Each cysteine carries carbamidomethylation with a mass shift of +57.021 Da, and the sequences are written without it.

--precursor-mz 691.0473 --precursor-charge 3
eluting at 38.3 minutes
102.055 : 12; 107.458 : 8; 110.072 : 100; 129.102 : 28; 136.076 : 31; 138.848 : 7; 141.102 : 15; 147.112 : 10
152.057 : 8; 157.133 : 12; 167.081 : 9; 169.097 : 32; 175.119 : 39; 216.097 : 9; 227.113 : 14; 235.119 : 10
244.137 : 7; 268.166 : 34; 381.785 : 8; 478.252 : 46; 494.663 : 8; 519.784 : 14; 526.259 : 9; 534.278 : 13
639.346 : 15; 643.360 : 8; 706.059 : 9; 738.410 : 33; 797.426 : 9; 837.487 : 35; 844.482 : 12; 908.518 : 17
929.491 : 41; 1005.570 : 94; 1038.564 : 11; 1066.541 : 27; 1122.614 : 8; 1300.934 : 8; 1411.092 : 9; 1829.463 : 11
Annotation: imm. H at 110.072; imm. Y at 136.076; int. PA-CO at 141.102; int. PA at 169.097; y1 at 175.119; b2-NH3 at 227.113; int. PH at 235.119; b2 at 244.137; int. PAV at 268.166; b4 at 478.252; y4 at 526.259; y5 at 639.346; y6 at 738.410; y15²⁺ at 797.426; y7 at 837.487; y8 at 908.518; b9 at 929.491; y9 at 1005.570; b10 at 1066.541
Suggested sequence: SRPHPPSIGHPAVVLTSYR (99%)
Calculated monoisotopic mass: 2070.1123 Da | Precursor mass error: +3.8 ppm | Intensity explained: 73% | Protein: Rho guanine nucleotide exchange factor 15 (ARHGEF15, O94989) | Organism: Homo sapiens

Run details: Derived from Homo sapiens. Proteins were cut into peptides with trypsin. Ions fragmented via HCD.